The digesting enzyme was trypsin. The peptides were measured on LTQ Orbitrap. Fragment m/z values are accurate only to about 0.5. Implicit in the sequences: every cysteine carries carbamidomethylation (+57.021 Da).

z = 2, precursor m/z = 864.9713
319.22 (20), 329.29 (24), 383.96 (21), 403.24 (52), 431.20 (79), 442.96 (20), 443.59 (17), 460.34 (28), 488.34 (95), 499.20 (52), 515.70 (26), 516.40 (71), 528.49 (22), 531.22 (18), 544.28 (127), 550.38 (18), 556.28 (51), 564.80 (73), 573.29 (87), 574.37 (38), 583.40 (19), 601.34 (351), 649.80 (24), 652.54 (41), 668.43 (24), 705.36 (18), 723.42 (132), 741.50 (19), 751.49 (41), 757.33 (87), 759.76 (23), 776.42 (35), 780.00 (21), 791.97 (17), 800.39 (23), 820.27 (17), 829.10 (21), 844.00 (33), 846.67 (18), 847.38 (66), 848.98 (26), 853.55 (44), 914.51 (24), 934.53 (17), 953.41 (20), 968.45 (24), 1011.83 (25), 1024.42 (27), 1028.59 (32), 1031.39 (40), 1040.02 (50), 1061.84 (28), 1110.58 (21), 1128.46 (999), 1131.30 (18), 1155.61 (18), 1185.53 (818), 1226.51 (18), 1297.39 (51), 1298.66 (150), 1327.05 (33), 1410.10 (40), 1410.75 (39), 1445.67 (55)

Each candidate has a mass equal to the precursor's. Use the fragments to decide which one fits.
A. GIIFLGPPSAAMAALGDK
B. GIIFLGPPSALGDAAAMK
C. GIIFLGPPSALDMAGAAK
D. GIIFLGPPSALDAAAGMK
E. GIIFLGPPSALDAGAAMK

The answer is A, GIIFLGPPSAAMAALGDK.

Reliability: secure
Labelled peaks: {"y3": 319.22, "a4": 403.24, "b4": 431.20, "b5": 544.28, "y6-H2O": 556.28, "y12 2+": 564.80, "a6": 573.29, "b6": 601.34, "y14 2+": 649.80, "y7": 705.36, "y15 2+": 723.42, "y8": 776.42, "y16 2+": 780.00, "y9": 847.38, "b10": 953.41, "b11": 1024.42, "y11": 1031.39, "y12-H2O": 1110.58, "y12": 1128.46, "b12": 1155.61, "y13": 1185.53, "b13": 1226.51, "y14": 1298.66, "b15": 1410.75, "y15": 1445.67}